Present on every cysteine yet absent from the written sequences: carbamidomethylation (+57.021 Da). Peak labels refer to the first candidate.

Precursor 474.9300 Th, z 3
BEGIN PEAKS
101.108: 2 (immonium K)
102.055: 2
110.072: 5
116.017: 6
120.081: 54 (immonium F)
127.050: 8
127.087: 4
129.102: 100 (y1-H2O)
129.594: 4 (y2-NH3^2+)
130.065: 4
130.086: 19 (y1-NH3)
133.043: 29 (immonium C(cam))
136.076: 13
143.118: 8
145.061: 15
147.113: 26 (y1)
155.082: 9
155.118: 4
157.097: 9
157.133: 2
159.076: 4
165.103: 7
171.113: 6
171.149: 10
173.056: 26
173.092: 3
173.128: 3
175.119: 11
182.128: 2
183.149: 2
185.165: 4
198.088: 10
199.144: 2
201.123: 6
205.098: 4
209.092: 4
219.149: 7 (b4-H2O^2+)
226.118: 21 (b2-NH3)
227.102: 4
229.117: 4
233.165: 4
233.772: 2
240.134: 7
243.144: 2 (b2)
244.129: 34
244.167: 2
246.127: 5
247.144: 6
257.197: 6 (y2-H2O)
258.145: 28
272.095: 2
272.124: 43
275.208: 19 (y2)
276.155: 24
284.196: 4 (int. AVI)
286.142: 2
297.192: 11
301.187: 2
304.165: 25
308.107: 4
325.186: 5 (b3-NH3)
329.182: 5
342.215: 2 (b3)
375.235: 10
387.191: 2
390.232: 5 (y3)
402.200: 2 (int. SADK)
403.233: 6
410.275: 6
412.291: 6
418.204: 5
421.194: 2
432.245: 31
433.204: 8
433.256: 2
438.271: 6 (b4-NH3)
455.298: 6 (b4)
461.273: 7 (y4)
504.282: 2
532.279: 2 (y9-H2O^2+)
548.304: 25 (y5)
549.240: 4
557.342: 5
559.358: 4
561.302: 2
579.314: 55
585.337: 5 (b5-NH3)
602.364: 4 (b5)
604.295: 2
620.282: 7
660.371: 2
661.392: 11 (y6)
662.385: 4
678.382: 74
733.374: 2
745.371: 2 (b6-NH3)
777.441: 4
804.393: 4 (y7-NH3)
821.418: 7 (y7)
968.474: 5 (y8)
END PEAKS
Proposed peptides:
#1 (+43.01)-KAVIFCLSADKK [0.99]
Molecular formula: C63H107N17O18S
Calculated mass: 1421.7701 Da
Error: -1.3 ppm
Share of listed intensity explained: 38%
Cleavages seen: 10 of 11
Order not fixed by the main ion series: K1-A2

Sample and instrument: Source species: Homo sapiens. Conditions of this sample: material: lung tissue; clinical group: lung squamous cell carcinoma tumor; method: label-free LC-MS/MS, Q Exactive, basic reversed-phase fractionation; fraction: bRPLC fraction 02. Digestion: trypsin. Fragmentation type: HCD.